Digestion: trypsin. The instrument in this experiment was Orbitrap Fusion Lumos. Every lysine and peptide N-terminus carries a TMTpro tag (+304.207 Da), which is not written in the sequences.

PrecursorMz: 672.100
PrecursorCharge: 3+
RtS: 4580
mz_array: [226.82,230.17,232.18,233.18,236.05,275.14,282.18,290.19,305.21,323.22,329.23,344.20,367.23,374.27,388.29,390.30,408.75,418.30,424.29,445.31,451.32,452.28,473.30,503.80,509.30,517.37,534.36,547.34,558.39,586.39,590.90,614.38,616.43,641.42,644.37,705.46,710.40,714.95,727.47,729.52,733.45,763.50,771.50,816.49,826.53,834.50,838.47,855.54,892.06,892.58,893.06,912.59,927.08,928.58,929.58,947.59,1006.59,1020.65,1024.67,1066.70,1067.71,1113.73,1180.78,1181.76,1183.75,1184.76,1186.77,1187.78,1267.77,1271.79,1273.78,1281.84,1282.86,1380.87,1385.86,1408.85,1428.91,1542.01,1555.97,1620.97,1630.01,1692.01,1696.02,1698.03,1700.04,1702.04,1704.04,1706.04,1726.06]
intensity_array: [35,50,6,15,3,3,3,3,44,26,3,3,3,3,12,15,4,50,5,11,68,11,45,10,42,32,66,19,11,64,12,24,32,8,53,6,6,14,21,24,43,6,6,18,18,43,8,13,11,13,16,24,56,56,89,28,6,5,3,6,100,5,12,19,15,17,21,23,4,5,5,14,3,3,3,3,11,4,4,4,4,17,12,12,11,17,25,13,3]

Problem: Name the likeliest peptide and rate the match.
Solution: PALFTLPSKK
Match confidence: very strong, 99%

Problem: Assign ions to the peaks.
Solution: 305.21 (intact tag); 374.27 (a1); 445.31 (a2); 451.32 (y1); 473.30 (b2); 534.36 (y4++); 558.39 (a3); 586.39 (b3); 590.90 (y5++); 641.42 (y6++); 705.46 (a4); 714.95 (y7++); 733.45 (b4); 771.50 (y8++); 816.49 (b5-H2O); 834.50 (b5); 929.58 (b6-H2O); 947.59 (b6); 1067.71 (y4); 1180.78 (y5); 1281.84 (y6); 1428.91 (y7)